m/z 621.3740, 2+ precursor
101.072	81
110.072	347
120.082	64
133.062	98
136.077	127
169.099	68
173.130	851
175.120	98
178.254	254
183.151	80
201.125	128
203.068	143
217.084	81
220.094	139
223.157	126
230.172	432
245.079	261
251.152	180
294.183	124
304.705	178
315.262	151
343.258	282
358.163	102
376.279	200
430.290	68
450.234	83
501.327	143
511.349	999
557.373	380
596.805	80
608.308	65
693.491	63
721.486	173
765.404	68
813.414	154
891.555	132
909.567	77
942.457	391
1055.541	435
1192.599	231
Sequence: (tmt)-IPAPITSLSN (prob. 99%)
Elemental formula: C53[13C]4H97N12[15N]O17 | Calculated monoisotopic mass: 1240.7230 Da | Mass error: +8.4 ppm | Intensity explained: 33% | Backbone bonds with an ion: 6 of 9 | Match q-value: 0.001 | Observed mass: 1240.733 Da
Ions assigned:
- 133.06: y1+
- 203.07: y2-NH3+
- 220.09: y2+
- 230.17: cleaved tag
- 315.26: a1+
- 343.26: b1+
- 511.35: b3+
- 693.49: a5+
- 721.49: b5+
- 891.56: b7-H2O+
- 909.57: b7+

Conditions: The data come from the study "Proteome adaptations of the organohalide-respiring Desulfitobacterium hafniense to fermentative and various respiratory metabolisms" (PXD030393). This one is from Desulfitobacterium hafniense DCB-2. Sample details: strain: DCB-2; material: cells; extract: OFF-Gel peptide fraction; fraction: 02. Protein cleavage by trypsin. Mass spectrometer Orbitrap Fusion Lumos, fragmentation HCD.